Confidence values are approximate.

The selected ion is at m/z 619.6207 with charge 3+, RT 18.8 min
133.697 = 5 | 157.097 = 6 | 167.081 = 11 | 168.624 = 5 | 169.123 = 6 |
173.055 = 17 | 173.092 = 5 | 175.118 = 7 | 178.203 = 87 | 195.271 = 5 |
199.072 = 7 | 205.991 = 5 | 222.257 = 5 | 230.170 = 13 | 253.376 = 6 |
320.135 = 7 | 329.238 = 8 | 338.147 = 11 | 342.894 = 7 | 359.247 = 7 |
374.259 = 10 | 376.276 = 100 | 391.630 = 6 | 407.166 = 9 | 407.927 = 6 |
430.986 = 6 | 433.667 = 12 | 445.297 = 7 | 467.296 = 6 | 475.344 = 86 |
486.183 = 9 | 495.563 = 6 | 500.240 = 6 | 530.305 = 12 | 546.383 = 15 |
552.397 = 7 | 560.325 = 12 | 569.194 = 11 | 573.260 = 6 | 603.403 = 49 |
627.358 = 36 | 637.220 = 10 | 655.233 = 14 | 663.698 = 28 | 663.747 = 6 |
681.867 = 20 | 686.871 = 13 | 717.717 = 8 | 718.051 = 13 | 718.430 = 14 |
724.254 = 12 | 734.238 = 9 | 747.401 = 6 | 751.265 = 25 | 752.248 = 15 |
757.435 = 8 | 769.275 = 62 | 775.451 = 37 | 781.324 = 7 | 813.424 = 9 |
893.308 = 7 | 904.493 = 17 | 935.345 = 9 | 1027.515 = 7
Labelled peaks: [(376.276, "y_1"), (475.344, "y_2"), (546.383, "y_3"), (603.403, "y_4"), (718.430, "y_5"), (775.451, "y_6"), (904.493, "y_7"), (338.147, "b_3"), (655.233, "b_6"), (769.275, "b_7"), (433.667, "b_8^2+"), (359.247, "y_1-NH3"), (757.435, "y_6-H2O"), (320.135, "b_3-H2O"), (407.166, "b_4-H2O"), (637.220, "b_6-H2O"), (751.265, "b_7-H2O"), (752.248, "b_7-NH3"), (935.345, "b_9-H2O"), (173.092, "a_2"), (173.055, "internal GD"), (486.183, "internal PSEGD"), (230.170, "cleaved tag")]
Call: EAHSDDNPSEGDGAVK[TMT6plex]
Certainty: confident, 99%
Other contenders: nothing close
Modifications: a TMT 6/10/11-plex tag on K16; Calculated monoisotopic mass: 1855.8387 Da; Mass error: +0.8 ppm; Explained intensity: 55%; Species: Mus musculus; Measured neutral mass: 1855.840 Da; Order taken from the database: E1-H3, S4-D6

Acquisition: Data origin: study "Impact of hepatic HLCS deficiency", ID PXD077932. The biological source of the sample is Mus musculus. The sample: run type: fraction series; material: liver; genotype: Hlcs floxed; time: 24 h fasted; tmt mix: eGFP-injected control and iCre-injected Hlcs liver knockout; fraction: 10. Proteolysis was carried out with trypsin. Instrument and fragmentation method: Orbitrap Fusion Lumos, HCD.